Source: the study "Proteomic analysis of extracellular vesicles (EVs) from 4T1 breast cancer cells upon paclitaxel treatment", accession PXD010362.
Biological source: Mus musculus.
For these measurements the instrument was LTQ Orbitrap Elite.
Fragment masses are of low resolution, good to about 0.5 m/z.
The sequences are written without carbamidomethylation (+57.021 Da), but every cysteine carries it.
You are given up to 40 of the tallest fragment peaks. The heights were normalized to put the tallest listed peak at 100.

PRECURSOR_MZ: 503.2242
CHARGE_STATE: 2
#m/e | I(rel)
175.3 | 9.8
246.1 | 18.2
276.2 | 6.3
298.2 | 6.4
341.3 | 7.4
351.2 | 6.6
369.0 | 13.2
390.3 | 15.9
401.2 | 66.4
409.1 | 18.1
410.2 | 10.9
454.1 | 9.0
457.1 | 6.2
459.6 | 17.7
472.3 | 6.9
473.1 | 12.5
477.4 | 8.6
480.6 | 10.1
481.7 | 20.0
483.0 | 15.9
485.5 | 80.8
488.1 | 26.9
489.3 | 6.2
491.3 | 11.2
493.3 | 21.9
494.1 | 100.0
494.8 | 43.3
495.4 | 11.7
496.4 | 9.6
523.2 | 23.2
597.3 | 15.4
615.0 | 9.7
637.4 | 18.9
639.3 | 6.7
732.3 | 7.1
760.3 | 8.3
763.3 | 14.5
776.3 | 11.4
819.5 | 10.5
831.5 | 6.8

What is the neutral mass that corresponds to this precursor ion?
1004.434 Da [(m/z − 1.00728) × 2].

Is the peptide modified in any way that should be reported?
Yes. Reportable: dehydration on the N-terminus.

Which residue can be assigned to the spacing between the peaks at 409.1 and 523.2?
The gap comes to 114.1. The residue that fits is asparagine (N), residue mass 114.0.

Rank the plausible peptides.
(-18.01)-EDAANNYAR, 99%

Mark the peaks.
* 175.3 = y1+
* 246.1 = y2+
* 298.2 = b3+
* 351.2 = b4-H2O+
* 369.0 = b4+
* 390.3 = y7++
* 409.1 = y3+
* 483.0 = b5+
* 494.1 = parent-H2O++
* 523.2 = y4+
* 597.3 = b6+
* 637.4 = y5+
* 732.3 = a7+
* 760.3 = b7+
* 831.5 = b8+